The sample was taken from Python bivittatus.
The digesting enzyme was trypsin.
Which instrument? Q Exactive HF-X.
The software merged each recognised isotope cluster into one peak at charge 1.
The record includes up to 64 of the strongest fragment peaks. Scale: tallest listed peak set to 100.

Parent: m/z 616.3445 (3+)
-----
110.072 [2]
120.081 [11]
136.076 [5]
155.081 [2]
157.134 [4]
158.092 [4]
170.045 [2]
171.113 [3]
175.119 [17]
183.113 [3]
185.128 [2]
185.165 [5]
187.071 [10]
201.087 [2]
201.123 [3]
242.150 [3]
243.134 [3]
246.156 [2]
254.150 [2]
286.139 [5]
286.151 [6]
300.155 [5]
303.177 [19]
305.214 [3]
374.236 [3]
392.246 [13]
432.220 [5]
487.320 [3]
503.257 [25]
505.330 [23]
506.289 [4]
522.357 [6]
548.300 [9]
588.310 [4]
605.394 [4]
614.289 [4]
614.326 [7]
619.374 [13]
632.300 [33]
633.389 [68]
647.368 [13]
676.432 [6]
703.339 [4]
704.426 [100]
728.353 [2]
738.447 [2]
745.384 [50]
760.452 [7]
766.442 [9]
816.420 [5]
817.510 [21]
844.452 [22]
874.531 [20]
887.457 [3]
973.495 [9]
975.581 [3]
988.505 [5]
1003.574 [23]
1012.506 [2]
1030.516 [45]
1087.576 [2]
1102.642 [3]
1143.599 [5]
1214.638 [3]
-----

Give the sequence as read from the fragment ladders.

The precursor ion at m/z 616.3445 carries charge 3+, so its neutral mass is 1846.012 Da.

y fragments, read from the C-terminus, starting with one water and one proton (19.018):
y1 175.119: +156.101 = R
y2 303.177: +128.058 = Q
y3 432.220: +129.043 = E
y4 503.257: +71.037 = A
y5 632.300: +129.043 = E
y6 745.384: +113.084 = L/I
y7 844.452: +99.068 = V
y8 973.495: +129.043 = E
y9 1030.516: +57.021 = G
y10 1143.599: +113.083 = L/I
y11 1214.638: +71.039 = A
Step from the last y ion to MH+: 632.38 = an unassigned stretch

In the b series, reading runs from the N-terminus and begins at a proton (1.007):
b1 392.246: +391.239 = S with the terminal +304.21
b2 505.330: +113.084 = L/I
b3 633.389: +128.059 = Q
b4 704.426: +71.037 = A
b5 817.510: +113.084 = L/I
b6 874.531: +57.021 = G
b7 1003.574: +129.043 = E
b8 1102.642: +99.068 = V

With a calculated mass of 1846.012 Da, (+304.21)-SLQALGEVIEAEQR is the matched peptide. Telling L from I takes more than these masses.

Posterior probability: 0.99
Fragment annotation: [(157.134, "internal AL-CO"), (158.092, "y1-NH3+"), (171.113, "internal LG"), (175.119, "y1+"), (185.128, "internal AL"), (187.071, "internal GE"), (201.087, "internal EA"), (242.150, "internal LQ"), (243.134, "internal IE"), (286.139, "internal GEV"), (286.151, "y2-NH3+"), (300.155, "internal LGE"), (303.177, "y2+"), (305.214, "cleaved tag"), (392.246, "b1+"), (432.220, "y3+"), (487.320, "b2-H2O+"), (503.257, "y4+"), (505.330, "b2+"), (605.394, "a3+"), (614.289, "y5-H2O+"), (632.300, "y5+"), (633.389, "b3+"), (676.432, "a4+"), (704.426, "b4+"), (728.353, "y6-NH3+"), (745.384, "y6+"), (817.510, "b5+"), (844.452, "y7+"), (874.531, "b6+"), (973.495, "y8+"), (975.581, "a7+"), (1003.574, "b7+"), (1012.506, "y9-H2O+"), (1030.516, "y9+"), (1102.642, "b8+"), (1143.599, "y10+"), (1214.638, "y11+")]